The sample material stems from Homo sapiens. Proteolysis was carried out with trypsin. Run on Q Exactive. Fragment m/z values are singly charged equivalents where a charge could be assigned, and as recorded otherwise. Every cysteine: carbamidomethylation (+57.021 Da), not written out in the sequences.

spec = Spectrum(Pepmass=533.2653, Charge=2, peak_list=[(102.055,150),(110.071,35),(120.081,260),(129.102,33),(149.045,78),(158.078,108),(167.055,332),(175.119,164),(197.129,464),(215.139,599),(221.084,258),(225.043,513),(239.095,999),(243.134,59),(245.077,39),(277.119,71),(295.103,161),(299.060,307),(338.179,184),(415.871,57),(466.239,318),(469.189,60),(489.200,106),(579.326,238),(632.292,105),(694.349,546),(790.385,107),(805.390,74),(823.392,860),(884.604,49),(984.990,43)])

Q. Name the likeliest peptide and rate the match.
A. EIEDLQYR, probability 99%

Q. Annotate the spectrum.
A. a1 102.06 | y1 175.12 | a2 215.14 | b2 243.13 | internal ED 245.08 | y2 338.18 | y3 466.24 | b4-H2O 469.19 | y4 579.33 | y5 694.35 | y6-H2O 805.39 | y6 823.39

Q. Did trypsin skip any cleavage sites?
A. None.